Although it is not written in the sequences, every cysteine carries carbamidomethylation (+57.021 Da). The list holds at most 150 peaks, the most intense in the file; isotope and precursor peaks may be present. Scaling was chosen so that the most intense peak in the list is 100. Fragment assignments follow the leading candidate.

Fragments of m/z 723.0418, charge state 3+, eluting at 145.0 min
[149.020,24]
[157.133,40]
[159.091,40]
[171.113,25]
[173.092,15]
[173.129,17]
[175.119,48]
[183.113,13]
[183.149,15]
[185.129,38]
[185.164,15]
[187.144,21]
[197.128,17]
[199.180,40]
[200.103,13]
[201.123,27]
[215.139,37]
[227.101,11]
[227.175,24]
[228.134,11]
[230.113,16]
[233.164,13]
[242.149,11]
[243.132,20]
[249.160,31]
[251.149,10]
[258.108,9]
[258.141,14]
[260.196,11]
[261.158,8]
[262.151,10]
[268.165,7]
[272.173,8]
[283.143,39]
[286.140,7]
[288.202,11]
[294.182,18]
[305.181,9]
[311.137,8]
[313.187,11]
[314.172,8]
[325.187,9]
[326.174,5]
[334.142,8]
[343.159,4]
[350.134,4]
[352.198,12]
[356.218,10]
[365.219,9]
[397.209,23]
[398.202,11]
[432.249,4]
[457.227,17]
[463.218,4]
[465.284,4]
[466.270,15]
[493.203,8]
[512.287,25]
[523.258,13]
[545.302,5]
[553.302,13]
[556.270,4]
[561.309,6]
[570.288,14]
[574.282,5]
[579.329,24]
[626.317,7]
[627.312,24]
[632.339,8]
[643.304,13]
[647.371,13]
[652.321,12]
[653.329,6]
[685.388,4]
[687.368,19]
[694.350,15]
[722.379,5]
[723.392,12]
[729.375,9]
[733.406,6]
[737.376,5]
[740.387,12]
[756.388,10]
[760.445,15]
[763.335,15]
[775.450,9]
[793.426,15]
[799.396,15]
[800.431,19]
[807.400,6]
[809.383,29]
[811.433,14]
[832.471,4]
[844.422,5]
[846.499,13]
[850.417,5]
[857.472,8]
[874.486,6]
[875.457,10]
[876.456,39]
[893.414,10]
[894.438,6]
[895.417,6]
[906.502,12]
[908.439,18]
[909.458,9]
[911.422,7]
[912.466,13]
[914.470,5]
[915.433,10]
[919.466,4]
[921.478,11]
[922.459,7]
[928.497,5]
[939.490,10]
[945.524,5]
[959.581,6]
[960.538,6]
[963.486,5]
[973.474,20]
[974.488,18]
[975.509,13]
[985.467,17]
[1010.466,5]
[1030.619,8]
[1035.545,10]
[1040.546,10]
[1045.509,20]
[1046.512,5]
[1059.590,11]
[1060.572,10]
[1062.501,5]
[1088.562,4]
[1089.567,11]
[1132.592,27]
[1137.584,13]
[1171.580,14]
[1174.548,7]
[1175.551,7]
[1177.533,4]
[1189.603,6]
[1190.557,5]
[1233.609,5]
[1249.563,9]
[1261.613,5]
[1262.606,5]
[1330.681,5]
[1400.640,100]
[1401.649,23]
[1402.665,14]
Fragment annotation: 175.12 -> y1, 199.18 -> a2, 227.18 -> b2, 313.19 -> int LAQ, 314.17 -> int ELA, 325.19 -> int QVP, 334.14 -> int DFA, 356.22 -> b3, 432.25 -> y4, 493.20 -> int PEEH, 523.26 -> y9^2, 561.31 -> y5-H2O, 579.33 -> y5, 643.30 -> y11-H2O^2, 694.35 -> y6, 737.38 -> b13^2, 809.38 -> y7, 846.50 -> b8-H2O, 908.44 -> y8, 1045.51 -> y9, 1046.51 -> y9 13C, 1174.55 -> y10, 1175.55 -> y10 13C, 1400.64 -> y12, 1401.65 -> y12 13C
Proposed peptide: LLELAQVPEEHVDDFASVR
Confidence: secure, 99%
Other candidates: none
Modified residues: none; Molecular formula: C96H151N25O32; Monoisotopic mass: 2166.0957 Da; Precursor mass error: +3.6 ppm; Bond coverage: 11 of 18; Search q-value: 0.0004; Source protein: UTP--glucose-1-phosphate uridylyltransferase (A0A3Q0KM39); Position in protein: 310-328; Species: Schistosoma mansoni; Neutral mass: 2166.104 Da

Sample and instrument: The origin of the sample is Schistosoma mansoni. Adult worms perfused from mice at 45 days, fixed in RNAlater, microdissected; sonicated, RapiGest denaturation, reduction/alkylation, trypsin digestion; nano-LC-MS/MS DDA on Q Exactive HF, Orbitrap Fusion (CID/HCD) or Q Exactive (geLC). Cleavage enzyme: trypsin.